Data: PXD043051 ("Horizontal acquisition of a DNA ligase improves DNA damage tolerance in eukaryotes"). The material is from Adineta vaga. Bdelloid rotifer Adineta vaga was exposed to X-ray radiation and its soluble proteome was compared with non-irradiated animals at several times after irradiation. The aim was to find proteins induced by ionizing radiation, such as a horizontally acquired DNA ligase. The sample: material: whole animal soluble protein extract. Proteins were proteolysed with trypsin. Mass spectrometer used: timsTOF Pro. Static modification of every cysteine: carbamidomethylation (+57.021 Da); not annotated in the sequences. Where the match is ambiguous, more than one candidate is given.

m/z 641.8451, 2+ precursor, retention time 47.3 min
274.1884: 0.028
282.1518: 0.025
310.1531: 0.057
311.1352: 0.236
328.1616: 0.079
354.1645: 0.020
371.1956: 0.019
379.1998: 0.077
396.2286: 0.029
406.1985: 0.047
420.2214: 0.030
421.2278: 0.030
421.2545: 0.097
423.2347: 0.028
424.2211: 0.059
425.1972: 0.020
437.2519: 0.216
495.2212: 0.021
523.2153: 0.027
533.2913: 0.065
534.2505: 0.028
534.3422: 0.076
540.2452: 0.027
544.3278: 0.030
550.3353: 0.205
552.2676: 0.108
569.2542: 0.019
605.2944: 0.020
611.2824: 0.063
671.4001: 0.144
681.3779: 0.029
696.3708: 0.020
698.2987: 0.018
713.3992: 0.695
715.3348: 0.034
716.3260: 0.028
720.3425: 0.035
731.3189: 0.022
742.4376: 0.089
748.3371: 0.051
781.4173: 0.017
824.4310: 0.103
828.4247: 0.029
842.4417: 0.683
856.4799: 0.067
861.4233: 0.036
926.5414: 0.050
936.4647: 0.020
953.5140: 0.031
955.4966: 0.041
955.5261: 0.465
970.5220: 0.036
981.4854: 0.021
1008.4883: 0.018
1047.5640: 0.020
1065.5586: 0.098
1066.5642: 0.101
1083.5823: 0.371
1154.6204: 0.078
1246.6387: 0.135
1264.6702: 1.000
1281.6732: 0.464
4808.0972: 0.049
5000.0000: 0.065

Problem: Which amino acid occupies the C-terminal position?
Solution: Arginine, i.e. R.

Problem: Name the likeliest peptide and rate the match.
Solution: QAQLEYIYVR 99%

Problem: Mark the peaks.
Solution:
y5: 713.3992
y6: 842.4417
y7: 955.5261
y8: 1083.5823
b3-NH3: 311.1352
y3: 437.2519
y4: 550.3353
y6-H2O: 824.4310
y8-NH3: 1066.5642
b3: 328.1616
y9: 1154.6204
y8-H2O++: 533.2913
b4-NH3: 424.2211
b3-H2O: 310.1531
internal-LEY: 406.1985
b6-H2O: 715.3348
y3-NH3: 420.2214
b7-H2O: 828.4247
y2: 274.1884
b4-H2O: 423.2347
b6-NH3: 716.3260
y5-NH3: 696.3708
internal-QLE: 371.1956

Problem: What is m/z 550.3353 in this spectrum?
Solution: The ion observed at m/z 550.3353 is y4. It represents the last 4 residues (IYVR), charge 1+.